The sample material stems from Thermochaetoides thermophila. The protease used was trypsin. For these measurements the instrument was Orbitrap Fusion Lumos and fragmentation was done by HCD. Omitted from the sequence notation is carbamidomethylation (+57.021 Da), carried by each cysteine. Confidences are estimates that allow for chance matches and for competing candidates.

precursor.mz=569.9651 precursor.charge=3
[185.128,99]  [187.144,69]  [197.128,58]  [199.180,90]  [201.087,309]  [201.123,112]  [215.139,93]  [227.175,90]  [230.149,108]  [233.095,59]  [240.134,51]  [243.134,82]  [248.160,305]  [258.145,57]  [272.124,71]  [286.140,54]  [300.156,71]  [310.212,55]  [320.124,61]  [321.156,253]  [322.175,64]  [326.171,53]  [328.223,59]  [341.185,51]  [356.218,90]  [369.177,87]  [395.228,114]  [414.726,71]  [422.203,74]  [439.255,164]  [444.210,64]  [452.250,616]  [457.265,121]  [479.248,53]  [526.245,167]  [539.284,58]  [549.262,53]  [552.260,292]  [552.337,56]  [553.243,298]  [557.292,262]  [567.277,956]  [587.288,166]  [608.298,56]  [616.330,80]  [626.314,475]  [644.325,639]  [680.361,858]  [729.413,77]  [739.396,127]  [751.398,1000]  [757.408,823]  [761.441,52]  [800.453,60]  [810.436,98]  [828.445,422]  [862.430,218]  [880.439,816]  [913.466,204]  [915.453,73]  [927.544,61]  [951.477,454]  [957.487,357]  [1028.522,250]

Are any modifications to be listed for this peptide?
No, none.

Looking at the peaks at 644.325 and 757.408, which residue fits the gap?
That is a gap of 113.083, so it matches leucine or isoleucine (L/I) (residue mass 113.084).

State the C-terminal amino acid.
That is lysine (K).

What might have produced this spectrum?
KEEGLSLAEALDGFTK
Match probability: 99%
Other possibilities: none

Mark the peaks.
751.398,y7
567.277,y5
680.361,y6
757.408,b7
880.439,y8
644.325,b6
452.250,y4
626.314,b6-H2O
951.477,y9
828.445,b8
957.487,b9
201.087,internal AE
248.160,y2
557.292,b5
1028.522,b10
862.430,y8-H2O
739.396,b7-H2O
395.228,y3
201.123,internal LS
230.149,a2
185.128,internal LA
810.436,b8-H2O
369.177,b3-H2O
616.330,a6
729.413,a7
300.156,internal EGL
414.726,b8²⁺
272.124,internal AEA
444.210,b4
320.124,internal DGF
800.453,a8
539.284,b5-H2O
258.145,b2
286.140,internal LDG
479.248,b9²⁺
549.262,y5-H2O
240.134,b2-H2O

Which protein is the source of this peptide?
Hydrolase-like protein (CTHT_0046120, G0S9J6, Chaetomium thermophilum), residues 523 to 538.

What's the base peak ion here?
The ion at m/z 751.398 is y7, corresponding to the last 7 residues (ALDGFTK), charge 1+.

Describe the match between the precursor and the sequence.
The theoretical m/z is 569.9648, which gives an error of +0.5 ppm.